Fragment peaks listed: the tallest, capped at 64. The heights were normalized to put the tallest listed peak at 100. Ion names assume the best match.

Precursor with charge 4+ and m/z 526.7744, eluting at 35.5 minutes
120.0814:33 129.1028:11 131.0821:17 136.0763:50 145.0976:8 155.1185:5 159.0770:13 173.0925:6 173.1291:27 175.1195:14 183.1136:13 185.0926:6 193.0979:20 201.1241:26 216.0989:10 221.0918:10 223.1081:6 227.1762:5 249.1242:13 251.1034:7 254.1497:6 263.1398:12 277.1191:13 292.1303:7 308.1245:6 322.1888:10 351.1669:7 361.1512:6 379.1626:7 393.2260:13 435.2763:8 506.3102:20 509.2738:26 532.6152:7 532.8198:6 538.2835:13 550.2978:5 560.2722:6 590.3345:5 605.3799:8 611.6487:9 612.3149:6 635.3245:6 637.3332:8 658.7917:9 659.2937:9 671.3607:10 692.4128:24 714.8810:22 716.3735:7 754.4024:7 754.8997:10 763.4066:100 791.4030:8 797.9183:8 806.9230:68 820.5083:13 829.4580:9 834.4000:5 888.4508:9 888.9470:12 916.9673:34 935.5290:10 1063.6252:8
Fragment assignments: 175.12 [y1 +R]; 322.19 [y2 +F]; 393.23 [y3 +A]; 506.31 [y4 +L]; 605.38 [y5 +V]; 692.41 [y6 +S]; 820.51 [y7 +K]; 935.53 [y8 +D]; 1063.63 [y9 +K]; 671.36 [y11^2 +YD]; 714.88 [y12^2 +S]; 763.41 [y13^2 +P]; 509.27 [y13^3]; 806.92 [y14^2 +S]; 538.28 [y14^3]; 888.45 [y15^2 +Y]; 916.97 [y16^2 +G]; 611.65 [y16^3]; 635.32 [y17^3 +A]; 201.12 [b2 +LS]; 754.40 [y13-H2O^2]; 754.90 [y13-NH3^2]; 797.92 [y14-H2O^2]; 183.11 [b2-H2O]; 254.15 [b3-H2O]; 173.13 [a2]; 131.08 [internal SA-CO]; 159.08 [internal SA]; 185.09 [internal SP]; 193.10 [internal GY-CO]; 216.10 [internal SAG]; 221.09 [internal GY]; 223.11 [internal YS-CO]; 251.10 [internal YS]; 292.13 [internal AGY]; 308.12 [internal GYS]; 379.16 [internal SAGY]; 120.08 [imm F]; 136.08 [imm Y]; 888.95 [y15^2 iso1]
Possible peptides: {"LSAGYSPSYDKDKSVLAFR": "confident"}
Modifications: none
Molecular formula: C95H146N24O30
From protein: ELMO domain-containing protein 3 (ELMOD3, Q96FG2)
Order not fixed by the main ion series: L1-S2, Y9-D10

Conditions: Sample from Homo sapiens. Peptides were generated by digestion with trypsin. Ions fragmented via HCD.